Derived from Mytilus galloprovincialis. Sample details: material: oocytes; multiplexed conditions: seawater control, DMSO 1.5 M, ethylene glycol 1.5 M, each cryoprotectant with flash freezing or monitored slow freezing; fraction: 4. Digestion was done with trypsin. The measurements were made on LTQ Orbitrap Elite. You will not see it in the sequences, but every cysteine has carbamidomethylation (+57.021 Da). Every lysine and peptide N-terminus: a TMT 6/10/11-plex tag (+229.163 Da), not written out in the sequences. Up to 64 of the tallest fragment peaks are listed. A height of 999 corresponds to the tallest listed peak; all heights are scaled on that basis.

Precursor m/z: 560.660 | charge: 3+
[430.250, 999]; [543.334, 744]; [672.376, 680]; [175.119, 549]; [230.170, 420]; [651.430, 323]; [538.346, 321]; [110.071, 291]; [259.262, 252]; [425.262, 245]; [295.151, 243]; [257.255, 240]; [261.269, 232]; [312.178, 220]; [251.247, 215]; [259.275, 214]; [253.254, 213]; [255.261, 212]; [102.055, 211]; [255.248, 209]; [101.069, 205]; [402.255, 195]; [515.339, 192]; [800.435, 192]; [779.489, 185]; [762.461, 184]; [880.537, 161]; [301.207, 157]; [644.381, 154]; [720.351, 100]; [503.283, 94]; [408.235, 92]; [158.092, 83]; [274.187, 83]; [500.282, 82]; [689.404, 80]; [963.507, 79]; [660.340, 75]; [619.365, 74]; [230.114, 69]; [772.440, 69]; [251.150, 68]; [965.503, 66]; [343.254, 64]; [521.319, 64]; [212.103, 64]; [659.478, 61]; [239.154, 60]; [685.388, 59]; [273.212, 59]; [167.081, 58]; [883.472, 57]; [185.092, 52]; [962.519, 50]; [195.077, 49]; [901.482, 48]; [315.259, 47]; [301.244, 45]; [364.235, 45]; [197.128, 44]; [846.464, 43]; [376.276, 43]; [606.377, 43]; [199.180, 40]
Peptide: AELEQTQLLLHR
Confidence: confident, 99%
Runners-up: n/a
Formula: C71[13C]4H127N20[15N]O22
Explained intensity: 68%
Cleavages seen: 11 of 11
Neutral mass: 1678.958 Da
Residues whose order the peaks leave open: none
Fragment assignments: 430.25 = b2; 543.33 = b3; 672.38 = b4; 175.12 = y1; 230.17 = intact tag; 651.43 = y5; 538.35 = y4; 110.07 = Imm-H; 425.26 = y3; 295.15 = y2-NH3; 312.18 = y2; 102.06 = Imm-E; 402.26 = a2; 515.34 = a3; 800.44 = b5; 779.49 = y6; 762.46 = y6-NH3; 880.54 = y7; 301.21 = b1; 644.38 = a4; 408.24 = y3-NH3; 158.09 = y1-NH3; 230.11 = internal QT; 772.44 = a5; 251.15 = internal LH; 521.32 = y4-NH3; 212.10 = internal QT-H2O; 273.21 = a1; 883.47 = b6-H2O; 901.48 = b6; 364.24 = internal LLH